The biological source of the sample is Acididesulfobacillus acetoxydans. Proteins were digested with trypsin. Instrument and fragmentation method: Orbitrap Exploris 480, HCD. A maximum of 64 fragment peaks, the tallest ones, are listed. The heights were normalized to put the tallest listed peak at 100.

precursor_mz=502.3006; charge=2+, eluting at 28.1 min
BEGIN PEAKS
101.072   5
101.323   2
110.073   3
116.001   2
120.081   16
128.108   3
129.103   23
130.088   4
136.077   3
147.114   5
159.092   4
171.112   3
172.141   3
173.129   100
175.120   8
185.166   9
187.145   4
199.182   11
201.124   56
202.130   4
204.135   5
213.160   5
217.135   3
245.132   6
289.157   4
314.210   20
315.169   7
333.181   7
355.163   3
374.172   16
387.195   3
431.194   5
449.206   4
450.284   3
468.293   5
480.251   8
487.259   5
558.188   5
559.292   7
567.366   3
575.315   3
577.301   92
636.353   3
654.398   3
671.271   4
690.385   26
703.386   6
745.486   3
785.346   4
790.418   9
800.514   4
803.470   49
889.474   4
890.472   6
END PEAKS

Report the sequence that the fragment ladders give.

The precursor ion (m/z 502.3006, charge 2+) has a neutral mass of 1002.587 Da.

y ions: C-terminus first, starting mass water plus a proton (19.018):
y1 147.114: +128.096 = K
y2 204.135: +57.021 = G
y3 333.181: +129.046 = E
y4 480.251: +147.070 = F
y5 577.301: +97.050 = P
y6 690.385: +113.084 = L/I
y7 803.470: +113.085 = L/I
How far from the last y ion to MH+? 200.12 = a gap that fits L/I + S, or T + V (order open)

b ladder, read from the N-terminal end, beginning with a proton (1.007):
b2 201.124: +200.117 = a gap that fits L/I + S, or T + V (order open)
b3 314.210: +113.086 = L/I

These steps get as far as (200.117 Da)LLPFEGK, leaving the gaps open. Any L could be I.

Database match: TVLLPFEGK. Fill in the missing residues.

Gap 200.117 -> TV (200.116)
Peptide mass: 1002.575 Da (calculated).

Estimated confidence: almost certain
Marked peaks: [(120.081, "immonium F"), (129.103, "y1-H2O"), (130.088, "y1-NH3"), (147.114, "y1"), (173.129, "a2"), (185.166, "VL-CO internal"), (201.124, "b2"), (202.130, "b2 M+1"), (204.135, "y2"), (213.160, "VL internal"), (217.135, "PF-CO internal"), (245.132, "PF internal"), (289.157, "y5²⁺"), (314.210, "b3"), (315.169, "y3-H2O"), (333.181, "y3"), (374.172, "PFE internal"), (431.194, "PFEG internal"), (480.251, "y4"), (487.259, "LPFE internal"), (559.292, "y5-H2O"), (577.301, "y5"), (690.385, "y6"), (803.470, "y7")]